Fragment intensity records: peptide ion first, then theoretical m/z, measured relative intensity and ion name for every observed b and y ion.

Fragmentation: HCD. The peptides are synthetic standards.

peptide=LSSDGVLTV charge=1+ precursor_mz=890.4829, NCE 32
201.123=260 "b2"
219.134=230 "y2"
288.155=30 "b3"
332.218=120 "y3"
403.182=320 "b4"
460.204=370 "b5"
559.272=1000 "b6"
672.356=230 "b7"
690.367=20 "y7"
773.404=90 "b8"

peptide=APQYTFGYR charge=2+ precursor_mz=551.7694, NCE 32
169.097=210 "b2"
175.119=130 "y1"
297.156=80 "b3"
322.164=30 "y5++"
338.182=40 "y2"
395.204=230 "y3"
460.219=30 "b4"
467.725=20 "y7++"
516.251=940 "y8++"
542.272=280 "y4"
643.320=550 "y5"
806.383=1000 "y6"
934.442=670 "y7"
1031.495=50 "y8"

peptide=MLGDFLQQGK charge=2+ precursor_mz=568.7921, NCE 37
147.113=110 "y1"
204.134=250 "y2"
245.132=380 "b2"
302.153=100 "b3"
332.193=540 "y3"
417.180=50 "b4"
460.251=340 "y4"
573.336=330 "y5"
720.404=370 "y6"
835.431=150 "y7"
892.452=1000 "y8"
1005.536=210 "y9"

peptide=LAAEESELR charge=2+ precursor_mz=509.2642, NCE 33
175.119=90 "y1"
185.128=410 "b2"
256.166=70 "b3"
288.203=120 "y2"
385.208=20 "b4"
417.246=30 "y3"
504.278=210 "y4"
633.320=390 "y5"
762.363=330 "y6"
833.400=1000 "y7"
904.437=430 "y8"

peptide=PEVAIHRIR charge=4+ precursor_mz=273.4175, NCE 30
175.119=320 "y1"
194.459=50 "y4+++"
222.656=90 "y3++"
227.103=600 "b2"
232.154=10 "y5+++"
288.203=190 "y2"
291.185=1000 "y4++"
326.171=300 "b3"
347.727=300 "y5++"
383.246=580 "y6++"
397.208=60 "b4"
432.780=90 "y7++"
444.304=30 "y3"
581.363=50 "y4"

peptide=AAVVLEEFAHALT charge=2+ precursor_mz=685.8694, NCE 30
120.066=70 "y1"
143.081=190 "b2"
233.150=30 "y2"
242.150=1000 "b3"
341.218=370 "b4"
441.246=190 "y4"
454.302=110 "b5"
512.283=100 "y5"
534.280=90 "b10++"
569.798=10 "b11++"
583.345=30 "b6"
659.351=60 "y6"
712.388=20 "b7"
788.394=110 "y7"
859.456=20 "b8"
917.436=230 "y8"
930.493=30 "b9"
1030.520=330 "y9"
1067.552=50 "b10"
1129.589=170 "y10"
1138.589=170 "b11"
1228.657=20 "y11"
1251.673=30 "b12"